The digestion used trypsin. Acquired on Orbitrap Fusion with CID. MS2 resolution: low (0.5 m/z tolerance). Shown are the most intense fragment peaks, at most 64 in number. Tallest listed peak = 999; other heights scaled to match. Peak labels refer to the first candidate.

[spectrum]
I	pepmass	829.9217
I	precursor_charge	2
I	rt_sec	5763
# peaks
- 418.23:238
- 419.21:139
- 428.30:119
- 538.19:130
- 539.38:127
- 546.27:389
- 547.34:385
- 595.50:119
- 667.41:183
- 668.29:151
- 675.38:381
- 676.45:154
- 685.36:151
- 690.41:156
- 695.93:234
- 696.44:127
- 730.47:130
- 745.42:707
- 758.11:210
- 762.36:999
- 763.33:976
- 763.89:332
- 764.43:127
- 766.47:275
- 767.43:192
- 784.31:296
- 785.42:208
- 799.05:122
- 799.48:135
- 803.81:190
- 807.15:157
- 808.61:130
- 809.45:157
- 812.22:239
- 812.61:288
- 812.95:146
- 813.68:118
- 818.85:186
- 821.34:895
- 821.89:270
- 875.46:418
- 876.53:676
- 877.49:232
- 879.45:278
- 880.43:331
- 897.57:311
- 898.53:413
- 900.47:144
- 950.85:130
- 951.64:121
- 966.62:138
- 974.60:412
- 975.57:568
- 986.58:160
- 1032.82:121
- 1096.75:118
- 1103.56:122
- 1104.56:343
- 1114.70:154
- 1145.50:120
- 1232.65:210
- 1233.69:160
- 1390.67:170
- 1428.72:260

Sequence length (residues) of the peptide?
16 residues.

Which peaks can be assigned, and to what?
418.23 → y3
428.30 → b5
546.27 → y4
675.38 → y5
676.45 → y5 iso1
685.36 → b8
762.36 → y6
766.47 → b9-H2O
784.31 → b9
821.34 → parent-H2O++
875.46 → y7
879.45 → b10-H2O
897.57 → b10
966.62 → b11-H2O
974.60 → y8
1103.56 → y9

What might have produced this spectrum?
GIVGTGAEVLSEQWGR
Reliability: 0.99

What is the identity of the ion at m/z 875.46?
At m/z 875.46 the ion is y7, which denotes the last 7 residues (LSEQWGR), charge 1+.

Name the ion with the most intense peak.
The signal at m/z 762.36 is annotated y6: the last 6 residues (SEQWGR), charge 1+.